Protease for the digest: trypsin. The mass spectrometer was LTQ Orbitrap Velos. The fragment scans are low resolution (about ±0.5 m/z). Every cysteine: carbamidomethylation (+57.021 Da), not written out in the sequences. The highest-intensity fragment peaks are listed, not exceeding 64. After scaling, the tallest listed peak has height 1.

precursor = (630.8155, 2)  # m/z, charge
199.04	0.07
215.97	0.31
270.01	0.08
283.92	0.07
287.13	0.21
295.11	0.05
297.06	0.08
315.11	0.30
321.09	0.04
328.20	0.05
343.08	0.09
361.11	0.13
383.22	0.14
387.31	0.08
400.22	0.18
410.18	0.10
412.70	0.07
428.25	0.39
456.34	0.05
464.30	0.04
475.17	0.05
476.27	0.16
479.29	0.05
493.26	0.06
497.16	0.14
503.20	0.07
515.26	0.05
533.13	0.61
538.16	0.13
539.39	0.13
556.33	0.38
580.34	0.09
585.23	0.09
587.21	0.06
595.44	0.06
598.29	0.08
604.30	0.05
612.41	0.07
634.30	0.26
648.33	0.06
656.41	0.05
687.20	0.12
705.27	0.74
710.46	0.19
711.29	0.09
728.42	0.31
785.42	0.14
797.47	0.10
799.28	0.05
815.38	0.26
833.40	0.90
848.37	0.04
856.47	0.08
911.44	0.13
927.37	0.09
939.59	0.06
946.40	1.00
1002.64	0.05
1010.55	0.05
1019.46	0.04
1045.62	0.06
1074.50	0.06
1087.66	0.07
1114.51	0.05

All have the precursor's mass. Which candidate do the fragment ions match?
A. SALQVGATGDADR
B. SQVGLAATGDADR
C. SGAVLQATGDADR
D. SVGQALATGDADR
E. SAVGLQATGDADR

C
Matching the b and y ions to the spectrum gives 10 for A, 13 for B, 15 for C, 12 for D and 13 for E.

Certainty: 0.99
Annotation: {"946.40": "y9", "833.40": "y8", "705.27": "y7", "533.13": "y5", "428.25": "b5", "556.33": "b6", "728.42": "b8", "215.97": "b3", "315.11": "b4", "815.38": "y8-18", "634.30": "y6", "287.13": "a4", "710.46": "b8-18", "400.22": "a5", "476.27": "y4", "785.42": "b9", "361.11": "y3", "410.18": "b5-18", "711.29": "b8-18 iso1", "343.08": "y3-18", "297.06": "b4-18", "199.04": "b3-17", "587.21": "y12(2+)", "1045.62": "y10", "515.26": "y5-18"}